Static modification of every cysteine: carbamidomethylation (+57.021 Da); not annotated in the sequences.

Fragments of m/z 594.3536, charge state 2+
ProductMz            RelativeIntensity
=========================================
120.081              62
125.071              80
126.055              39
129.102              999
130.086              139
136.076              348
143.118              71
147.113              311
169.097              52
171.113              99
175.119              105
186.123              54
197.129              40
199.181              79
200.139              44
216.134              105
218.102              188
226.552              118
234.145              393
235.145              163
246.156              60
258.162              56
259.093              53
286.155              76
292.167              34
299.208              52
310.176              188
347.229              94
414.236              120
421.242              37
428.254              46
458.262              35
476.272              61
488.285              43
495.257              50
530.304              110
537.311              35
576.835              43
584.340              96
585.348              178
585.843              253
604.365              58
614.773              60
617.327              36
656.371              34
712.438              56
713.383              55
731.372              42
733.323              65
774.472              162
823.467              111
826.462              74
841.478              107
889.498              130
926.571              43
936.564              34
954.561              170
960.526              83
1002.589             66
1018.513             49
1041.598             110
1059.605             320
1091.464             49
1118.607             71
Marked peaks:
* 129.10 = y1-H2O+
* 234.15 = y2+
* 1059.61 = y10+
* 147.11 = y1+
* 585.84 = p-NH3++
* 585.35 = p-H2O++
* 954.56 = b9+
* 774.47 = y7+
* 130.09 = y1-NH3+
* 889.50 = y8+
* 414.24 = b4+
* 823.47 = b8-H2O+
* 530.30 = y10++
* 1041.60 = b10+
* 841.48 = b8+
* 216.13 = y2-H2O+
* 171.11 = int(GL)
* 584.34 = b6+
* 347.23 = y3+
* 143.12 = int(GL-CO)
* 1002.59 = y9+
* 476.27 = y4+
* 604.37 = y5+
* 712.44 = b7+
* 186.12 = b2+
* 169.10 = b2-NH3+
* 299.21 = b3+
* 926.57 = a9+
* 421.24 = b8++
* 458.26 = y4-H2O+
Peptide call: KGLDGLKEISK (prob. 99%)
Calculated mass: 1186.6921 Da; Error: +0.4 ppm; Share of listed intensity explained: 64%; Bonds covered: 9 of 10; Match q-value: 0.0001; Protein: Methyl-accepting chemotaxis protein (Ferpe_0419, H9UAL6); Residues: 251-261; Protein's organism: Fervidobacterium pennivorans; Precursor neutral mass: 1186.693 Da

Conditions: The specimen is from Fervidobacterium pennivorans DSM 9078. Conditions of this sample: strain: DSM 9078; genome: CP003260. The proteins were cleaved with trypsin. Which instrument? Orbitrap Exploris 480.